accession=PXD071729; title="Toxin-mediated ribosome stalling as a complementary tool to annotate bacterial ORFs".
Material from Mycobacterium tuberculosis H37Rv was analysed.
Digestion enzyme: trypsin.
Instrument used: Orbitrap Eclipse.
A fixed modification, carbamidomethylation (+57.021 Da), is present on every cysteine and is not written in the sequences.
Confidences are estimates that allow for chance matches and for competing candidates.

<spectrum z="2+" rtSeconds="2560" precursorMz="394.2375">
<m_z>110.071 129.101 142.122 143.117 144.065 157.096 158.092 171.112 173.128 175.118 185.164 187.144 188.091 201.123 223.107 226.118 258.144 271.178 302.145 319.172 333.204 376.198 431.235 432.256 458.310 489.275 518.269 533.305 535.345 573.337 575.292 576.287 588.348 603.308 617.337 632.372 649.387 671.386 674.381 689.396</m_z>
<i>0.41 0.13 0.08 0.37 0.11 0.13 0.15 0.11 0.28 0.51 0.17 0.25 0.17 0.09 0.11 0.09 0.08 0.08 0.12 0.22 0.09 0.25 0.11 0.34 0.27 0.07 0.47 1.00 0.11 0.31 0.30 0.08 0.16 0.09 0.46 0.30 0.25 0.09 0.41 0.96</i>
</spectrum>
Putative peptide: ITDAVIR
ID confidence: almost certain
Modified residues: none
Elemental formula: C34H62N10O11
Error: +0.6 ppm
Explained intensity: 20%
Bonds covered: 4 of 6
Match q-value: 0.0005
Protein match: Possible conserved transmembrane protein (Rv0473, I6Y3V3)
Position in protein: 362-368
Protein's organism: Mycobacterium tuberculosis
Observed mass: 786.460 Da
Order not shown by the fragments: A4-I6
Interpreted peaks: 175.118 (y1), 674.381 (y6), 573.337 (y5), 458.310 (y4), 187.144 (a2), 158.092 (y1-NH3), 271.178 (y2-NH3)
Probable second peptide in the scan: VGVTLSGR, 2+, precursor 394.74. Ions: 157.096 (b2), 319.172 (y3), 432.256 (y4), 533.305 (y5), 632.372 (y6), 689.396 (y7)